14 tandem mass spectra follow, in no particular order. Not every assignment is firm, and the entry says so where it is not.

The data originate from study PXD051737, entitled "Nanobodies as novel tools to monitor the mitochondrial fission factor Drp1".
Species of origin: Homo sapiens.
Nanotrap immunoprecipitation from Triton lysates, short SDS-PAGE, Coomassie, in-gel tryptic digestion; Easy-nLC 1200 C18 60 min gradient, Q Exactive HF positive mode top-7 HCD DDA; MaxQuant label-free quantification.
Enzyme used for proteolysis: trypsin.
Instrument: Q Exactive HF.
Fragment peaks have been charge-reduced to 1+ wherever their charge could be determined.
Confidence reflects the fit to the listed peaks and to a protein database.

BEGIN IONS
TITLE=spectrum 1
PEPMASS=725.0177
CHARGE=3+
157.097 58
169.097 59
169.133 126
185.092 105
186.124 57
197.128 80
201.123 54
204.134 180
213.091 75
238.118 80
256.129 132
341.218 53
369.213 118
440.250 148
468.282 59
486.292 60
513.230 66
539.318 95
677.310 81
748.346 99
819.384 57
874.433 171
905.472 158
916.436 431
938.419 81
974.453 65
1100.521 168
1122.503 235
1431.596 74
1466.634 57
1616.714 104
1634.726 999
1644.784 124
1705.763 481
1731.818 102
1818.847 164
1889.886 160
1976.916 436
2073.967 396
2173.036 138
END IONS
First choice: VPSALAPASQEPSPAASAEADGK and a sodium ion in place of a proton (+21.982 Da), position not fixed by the fragments
Certainty: 0.90
Peaks accounted for: 157.097 (internal PS-CO), 169.097 (internal AP), 169.133 (a2+), 185.092 (internal PS), 186.124 (y2-H2O+), 197.128 (b2+), 204.134 (y2+), 238.118 (internal PSA-H2O), 256.129 (internal PSA), 369.213 (internal PSAL), 440.250 (internal PSALA), 468.282 (b5+), 539.318 (b6+), 677.310 (y7+), 748.346 (y8+), 819.384 (y9+), 905.472 (b10-NH3+), 916.436 (y10+), 1100.521 (y12+), 1466.634 (y15+), 1616.714 (y17-H2O+), 1634.726 (y17+), 1705.763 (y18+), 1818.847 (y19+), 1889.886 (y20+), 1976.916 (y21+), 2073.967 (y22+), 2173.036 (p+)

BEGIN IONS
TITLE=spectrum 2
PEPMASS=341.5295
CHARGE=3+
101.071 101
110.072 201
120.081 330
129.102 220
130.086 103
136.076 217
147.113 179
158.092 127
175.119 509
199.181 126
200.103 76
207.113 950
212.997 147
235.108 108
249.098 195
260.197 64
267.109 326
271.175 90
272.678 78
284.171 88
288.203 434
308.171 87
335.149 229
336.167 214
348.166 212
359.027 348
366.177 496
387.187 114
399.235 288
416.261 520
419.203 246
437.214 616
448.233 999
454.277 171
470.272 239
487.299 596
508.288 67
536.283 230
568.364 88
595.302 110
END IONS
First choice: EHVAVAQLR
Certainty: 0.99
Mods: none
Precursor mass error: -0.2 ppm
Matched intensity: 54%
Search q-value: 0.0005
Peaks accounted for: 101.071 (immonium Q), 110.072 (immonium H), 158.092 (y1-NH3+), 175.119 (y1+), 200.103 (internal AQ), 249.098 (b2-H2O+), 267.109 (b2+), 271.175 (y2-NH3+), 288.203 (y2+), 308.171 (internal HVA), 348.166 (b3-H2O+), 366.177 (b3+), 399.235 (y3-NH3+), 416.261 (y3+), 419.203 (b4-H2O+), 437.214 (b4+), 470.272 (y4-NH3+), 487.299 (y4+), 508.288 (a5+), 536.283 (b5+)

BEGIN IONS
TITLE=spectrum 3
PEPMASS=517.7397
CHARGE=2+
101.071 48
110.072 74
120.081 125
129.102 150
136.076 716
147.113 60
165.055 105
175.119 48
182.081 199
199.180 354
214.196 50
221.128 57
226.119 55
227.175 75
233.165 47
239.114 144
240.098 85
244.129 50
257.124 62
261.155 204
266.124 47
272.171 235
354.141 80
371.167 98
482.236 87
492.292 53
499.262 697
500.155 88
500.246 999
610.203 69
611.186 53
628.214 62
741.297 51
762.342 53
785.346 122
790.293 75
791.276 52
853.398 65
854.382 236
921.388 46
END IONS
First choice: IIQHC[Carbamidomethyl]SNY
Certainty: 0.70
Peaks accounted for: 101.071 (immonium Q), 110.072 (immonium H), 136.076 (immonium Y), 182.081 (y1+), 199.180 (a2+), 227.175 (b2+), 492.292 (b4+), 790.293 (y6-H2O+), 791.276 (y6-NH3+), 853.398 (b7+), 921.388 (y7+)

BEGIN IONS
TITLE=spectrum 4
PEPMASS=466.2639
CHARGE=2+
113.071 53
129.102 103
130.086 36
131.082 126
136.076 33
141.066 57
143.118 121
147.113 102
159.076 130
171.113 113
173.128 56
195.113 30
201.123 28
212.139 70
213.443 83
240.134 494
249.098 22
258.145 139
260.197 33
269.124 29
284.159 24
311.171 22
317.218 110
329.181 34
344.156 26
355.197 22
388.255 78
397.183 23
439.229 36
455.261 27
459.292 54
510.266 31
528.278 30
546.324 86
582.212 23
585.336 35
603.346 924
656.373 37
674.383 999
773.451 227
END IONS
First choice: GTVAGSAAGLK
Certainty: 0.99
Mods: none
Precursor mass error: -0.2 ppm
Matched intensity: 88%
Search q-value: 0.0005
Peaks accounted for: 129.102 (y1-H2O+), 130.086 (y1-NH3+), 131.082 (a2+), 141.066 (b2-H2O+), 143.118 (internal VA-CO), 147.113 (y1+), 159.076 (b2+), 171.113 (internal VA), 173.128 (internal TV-CO), 201.123 (internal TV), 240.134 (b3-H2O+), 258.145 (b3+), 260.197 (y2+), 311.171 (b4-H2O+), 317.218 (y3+), 329.181 (b4+), 388.255 (y4+), 459.292 (y5+), 546.324 (y6+), 585.336 (y7-H2O+), 603.346 (y7+), 656.373 (y8-H2O+), 674.383 (y8+), 773.451 (y9+)

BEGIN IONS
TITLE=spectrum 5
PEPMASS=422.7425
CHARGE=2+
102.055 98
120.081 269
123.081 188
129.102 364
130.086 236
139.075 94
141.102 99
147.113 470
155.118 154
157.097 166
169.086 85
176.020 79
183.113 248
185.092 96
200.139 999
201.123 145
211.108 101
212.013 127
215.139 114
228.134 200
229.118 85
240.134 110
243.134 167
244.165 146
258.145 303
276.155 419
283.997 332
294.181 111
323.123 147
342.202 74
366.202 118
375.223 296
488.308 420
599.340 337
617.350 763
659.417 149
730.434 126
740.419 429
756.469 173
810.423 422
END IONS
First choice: NLELVEK
Certainty: 0.99
Mods: none
Precursor mass error: +0.3 ppm
Matched intensity: 60%
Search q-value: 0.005
Peaks accounted for: 102.055 (immonium E), 129.102 (y1-H2O+), 130.086 (y1-NH3+), 147.113 (y1+), 200.139 (a2+), 201.123 (internal VE-CO), 211.108 (b2-NH3+), 215.139 (internal LE-CO), 228.134 (b2+), 229.118 (internal VE), 243.134 (internal LE), 258.145 (y2-H2O+), 276.155 (y2+), 342.202 (internal ELV), 375.223 (y3+), 488.308 (y4+), 599.340 (y5-H2O+), 617.350 (y5+), 730.434 (y6+)

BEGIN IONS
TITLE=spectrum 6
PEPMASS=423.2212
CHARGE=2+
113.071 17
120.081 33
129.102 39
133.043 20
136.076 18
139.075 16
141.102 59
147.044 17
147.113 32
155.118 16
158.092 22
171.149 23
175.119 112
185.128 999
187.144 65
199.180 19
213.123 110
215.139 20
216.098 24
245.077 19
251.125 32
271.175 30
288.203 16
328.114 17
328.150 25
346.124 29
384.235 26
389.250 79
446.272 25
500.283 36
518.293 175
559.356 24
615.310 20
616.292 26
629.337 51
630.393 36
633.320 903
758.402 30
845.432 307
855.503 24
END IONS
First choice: [Delta:H(2)C(2)]-SVDETLR
Certainty: 0.50
Peaks accounted for: 158.092 (y1-NH3+), 175.119 (y1+), 185.128 (a2+), 187.144 (internal TL-CO), 213.123 (b2+), 215.139 (internal TL), 245.077 (internal DE), 271.175 (y2-NH3+), 288.203 (y2+), 328.114 (internal DET-H2O), 328.150 (b3+), 346.124 (internal DET), 389.250 (y3+), 500.283 (y4-H2O+), 518.293 (y4+), 615.310 (y5-H2O+), 616.292 (y5-NH3+), 633.320 (y5+), 845.432 (p+)

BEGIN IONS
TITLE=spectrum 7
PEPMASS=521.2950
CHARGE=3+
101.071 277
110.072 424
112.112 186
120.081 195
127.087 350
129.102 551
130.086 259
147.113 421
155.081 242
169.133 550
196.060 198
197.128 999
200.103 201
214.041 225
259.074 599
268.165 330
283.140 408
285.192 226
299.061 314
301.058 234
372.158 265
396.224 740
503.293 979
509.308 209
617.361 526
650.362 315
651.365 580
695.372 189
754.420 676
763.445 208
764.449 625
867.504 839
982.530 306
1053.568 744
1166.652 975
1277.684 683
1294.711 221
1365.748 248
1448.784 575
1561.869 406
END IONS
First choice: [Delta:H(2)C(2)]-LGAQLADLHLDNKK
Certainty: 0.85
Mods: an acetaldehyde adduct on the N-terminus
Precursor mass error: +0.5 ppm
Matched intensity: 63%
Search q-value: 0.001
Peaks accounted for: 101.071 (immonium Q), 110.072 (immonium H), 112.112 (a1+), 129.102 (y1-H2O+), 130.086 (y1-NH3+), 147.113 (y1+), 169.133 (a2+), 197.128 (b2+), 200.103 (internal AQ), 268.165 (b3+), 396.224 (b4+), 509.308 (b5+), 617.361 (y5+), 695.372 (b7+), 754.420 (y6+), 867.504 (y7+), 982.530 (y8+), 1053.568 (y9+), 1166.652 (y10+), 1277.684 (y11-NH3+), 1294.711 (y11+), 1365.748 (y12+), 1561.869 (p+)

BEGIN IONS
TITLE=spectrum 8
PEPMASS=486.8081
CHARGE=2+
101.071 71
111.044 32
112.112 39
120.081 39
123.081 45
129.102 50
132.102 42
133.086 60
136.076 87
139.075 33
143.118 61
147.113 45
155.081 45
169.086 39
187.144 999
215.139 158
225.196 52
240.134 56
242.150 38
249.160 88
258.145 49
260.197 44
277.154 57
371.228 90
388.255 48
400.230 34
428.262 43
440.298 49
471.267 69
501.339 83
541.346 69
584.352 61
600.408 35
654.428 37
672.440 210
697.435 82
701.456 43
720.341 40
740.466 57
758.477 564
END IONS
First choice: TLGTVLQLK
Certainty: 0.98
Mods: none
Precursor mass error: +0.1 ppm
Matched intensity: 63%
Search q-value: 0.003
Peaks accounted for: 101.071 (immonium Q), 129.102 (y1-H2O+), 147.113 (y1+), 187.144 (a2+), 215.139 (b2+), 240.134 (internal GTV-H2O), 242.150 (internal LQ), 258.145 (internal GTV), 260.197 (y2+), 371.228 (y3-NH3+), 388.255 (y3+), 501.339 (y4+), 600.408 (y5+), 701.456 (y6+), 740.466 (y7-H2O+), 758.477 (y7+)

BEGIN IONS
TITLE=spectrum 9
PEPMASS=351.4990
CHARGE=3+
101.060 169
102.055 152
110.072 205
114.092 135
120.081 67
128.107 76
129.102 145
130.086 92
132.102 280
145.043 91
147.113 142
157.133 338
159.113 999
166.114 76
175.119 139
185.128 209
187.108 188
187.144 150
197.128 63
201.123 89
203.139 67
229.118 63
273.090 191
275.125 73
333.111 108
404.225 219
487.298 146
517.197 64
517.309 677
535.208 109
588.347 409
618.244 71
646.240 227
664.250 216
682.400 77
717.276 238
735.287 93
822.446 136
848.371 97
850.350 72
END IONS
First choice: SVEMHHEAL
Certainty: 0.50
Peaks accounted for: 102.055 (immonium E), 110.072 (immonium H), 114.092 (y1-H2O+), 132.102 (y1+), 159.113 (a2+), 185.128 (y2-H2O+), 187.108 (b2+), 203.139 (y2+), 535.208 (internal EMHH), 848.371 (y7-H2O+), 850.350 (b7+)

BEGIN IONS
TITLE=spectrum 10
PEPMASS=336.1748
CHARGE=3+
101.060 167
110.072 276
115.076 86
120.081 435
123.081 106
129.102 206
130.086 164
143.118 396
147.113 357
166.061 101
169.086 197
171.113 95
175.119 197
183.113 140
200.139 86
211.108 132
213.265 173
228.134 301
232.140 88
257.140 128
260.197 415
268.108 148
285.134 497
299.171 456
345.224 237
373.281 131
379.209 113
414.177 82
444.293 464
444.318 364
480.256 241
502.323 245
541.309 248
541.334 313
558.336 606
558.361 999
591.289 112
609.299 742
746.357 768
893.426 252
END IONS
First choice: IFHETFGR
Certainty: 0.99
Mods: none
Precursor mass error: -0.6 ppm
Matched intensity: 29%
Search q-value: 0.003
Peaks accounted for: 110.072 (immonium H), 120.081 (immonium F), 175.119 (y1+), 232.140 (y2+), 379.209 (y3+), 414.177 (internal FHE), 480.256 (y4+), 591.289 (y5-H2O+), 609.299 (y5+), 746.357 (y6+), 893.426 (y7+)

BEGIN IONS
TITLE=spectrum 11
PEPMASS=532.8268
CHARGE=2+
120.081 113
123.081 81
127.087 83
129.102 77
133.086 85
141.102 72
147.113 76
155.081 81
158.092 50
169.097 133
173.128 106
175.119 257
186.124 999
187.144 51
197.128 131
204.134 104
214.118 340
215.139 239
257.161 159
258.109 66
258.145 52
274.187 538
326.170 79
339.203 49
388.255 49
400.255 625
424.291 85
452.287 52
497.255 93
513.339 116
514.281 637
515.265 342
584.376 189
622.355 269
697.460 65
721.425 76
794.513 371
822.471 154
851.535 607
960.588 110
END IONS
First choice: NVGPLALPVGK
Certainty: 0.99
Mods: none
Precursor mass error: +0.1 ppm
Matched intensity: 50%
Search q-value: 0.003
Peaks accounted for: 127.087 (internal GP-CO), 129.102 (y1-H2O+), 147.113 (y1+), 155.081 (internal GP), 186.124 (a2+), 197.128 (internal PV), 204.134 (y2+), 214.118 (b2+), 339.203 (internal GPLA), 400.255 (y4+), 513.339 (y5+), 584.376 (y6+), 697.460 (y7+), 794.513 (y8+), 851.535 (y9+)

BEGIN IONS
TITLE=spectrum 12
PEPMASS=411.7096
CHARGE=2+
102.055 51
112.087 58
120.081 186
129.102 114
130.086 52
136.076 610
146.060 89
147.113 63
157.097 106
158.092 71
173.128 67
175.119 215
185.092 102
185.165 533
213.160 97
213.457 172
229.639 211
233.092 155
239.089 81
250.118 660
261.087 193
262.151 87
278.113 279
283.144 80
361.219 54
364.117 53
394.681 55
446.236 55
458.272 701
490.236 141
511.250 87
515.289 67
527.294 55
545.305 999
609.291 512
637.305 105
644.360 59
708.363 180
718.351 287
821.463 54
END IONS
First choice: NYSPVSR
Certainty: 0.99
Mods: none
Precursor mass error: +1.8 ppm
Matched intensity: 59%
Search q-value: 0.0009
Peaks accounted for: 112.087 (immonium R-NH3), 136.076 (immonium Y), 157.097 (internal SP-CO), 158.092 (y1-NH3+), 175.119 (y1+), 185.092 (internal SP), 229.639 (y4++), 250.118 (a2+), 261.087 (b2-NH3+), 262.151 (y2+), 278.113 (b2+), 361.219 (y3+), 458.272 (y4+), 527.294 (y5-H2O+), 545.305 (y5+), 708.363 (y6+)

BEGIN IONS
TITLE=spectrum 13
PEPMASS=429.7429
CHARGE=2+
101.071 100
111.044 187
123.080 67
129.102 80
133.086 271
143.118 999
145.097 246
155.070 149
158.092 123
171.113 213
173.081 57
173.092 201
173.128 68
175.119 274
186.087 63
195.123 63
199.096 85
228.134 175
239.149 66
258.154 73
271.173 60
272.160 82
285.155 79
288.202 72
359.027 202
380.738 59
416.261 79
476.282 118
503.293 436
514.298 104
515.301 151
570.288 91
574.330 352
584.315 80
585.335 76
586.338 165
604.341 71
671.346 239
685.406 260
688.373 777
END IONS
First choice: GLNASQIR
Certainty: 0.99
Mods: none
Precursor mass error: -0.8 ppm
Matched intensity: 57%
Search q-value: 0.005
Peaks accounted for: 101.071 (immonium Q), 143.118 (a2+), 158.092 (y1-NH3+), 171.113 (b2+), 175.119 (y1+), 186.087 (internal NA), 228.134 (internal LN), 271.173 (y2-NH3+), 285.155 (b3+), 288.202 (y2+), 416.261 (y3+), 503.293 (y4+), 574.330 (y5+), 671.346 (y6-NH3+), 688.373 (y6+)

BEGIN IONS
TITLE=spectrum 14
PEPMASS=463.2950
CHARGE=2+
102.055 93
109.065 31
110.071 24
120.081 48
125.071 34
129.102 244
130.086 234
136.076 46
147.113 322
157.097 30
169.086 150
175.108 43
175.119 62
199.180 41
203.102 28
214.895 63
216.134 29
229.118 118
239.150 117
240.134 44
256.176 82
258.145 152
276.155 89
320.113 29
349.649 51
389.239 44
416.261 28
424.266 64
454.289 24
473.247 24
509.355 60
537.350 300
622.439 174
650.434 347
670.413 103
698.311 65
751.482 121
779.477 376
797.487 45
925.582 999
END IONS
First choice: [Delta:H(2)C(2)]-AARVIIEK
Certainty: 0.75
Peaks accounted for: 102.055 (immonium E), 129.102 (y1-H2O+), 130.086 (y1-NH3+), 147.113 (y1+), 258.145 (y2-H2O+), 276.155 (y2+), 389.239 (y3+), 424.266 (b4+), 454.289 (p-H2O++), 509.355 (a5+), 537.350 (b5+), 622.439 (a6+), 650.434 (b6+), 751.482 (a7+), 779.477 (b7+), 925.582 (p+)